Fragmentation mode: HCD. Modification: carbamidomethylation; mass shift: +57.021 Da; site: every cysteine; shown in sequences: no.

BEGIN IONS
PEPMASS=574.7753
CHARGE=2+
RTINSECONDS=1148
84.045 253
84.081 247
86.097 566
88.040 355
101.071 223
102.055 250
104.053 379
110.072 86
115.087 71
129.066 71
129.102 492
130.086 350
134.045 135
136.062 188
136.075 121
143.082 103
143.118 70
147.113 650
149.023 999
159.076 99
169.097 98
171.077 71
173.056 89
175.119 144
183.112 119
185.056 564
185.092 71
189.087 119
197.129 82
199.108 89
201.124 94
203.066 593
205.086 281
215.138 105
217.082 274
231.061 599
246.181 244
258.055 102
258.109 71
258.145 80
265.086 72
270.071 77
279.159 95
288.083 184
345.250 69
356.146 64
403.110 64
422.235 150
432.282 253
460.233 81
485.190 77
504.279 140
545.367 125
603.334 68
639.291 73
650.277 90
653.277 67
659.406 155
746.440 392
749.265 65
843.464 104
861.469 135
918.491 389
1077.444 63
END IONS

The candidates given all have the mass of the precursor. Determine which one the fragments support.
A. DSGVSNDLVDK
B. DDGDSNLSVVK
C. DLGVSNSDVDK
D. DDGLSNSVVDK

B: DDGDSNLSVVK.

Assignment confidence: 99%
Marked peaks:
84.081 → imm. K-NH3
86.097 → imm. L/I
88.040 → a1+
129.102 → y1-H2O+
130.086 → y1-NH3+
147.113 → y1+
173.056 → internal-DG
183.112 → internal-LS-H2O
201.124 → internal-LS
203.066 → a2+
231.061 → b2+
246.181 → y2+
270.071 → b3-H2O+
288.083 → b3+
345.250 → y3+
403.110 → b4+
422.235 → y8-H2O++
432.282 → y4+
545.367 → y5+
659.406 → y6+
746.440 → y7+
843.464 → y8-H2O+
861.469 → y8+
918.491 → y9+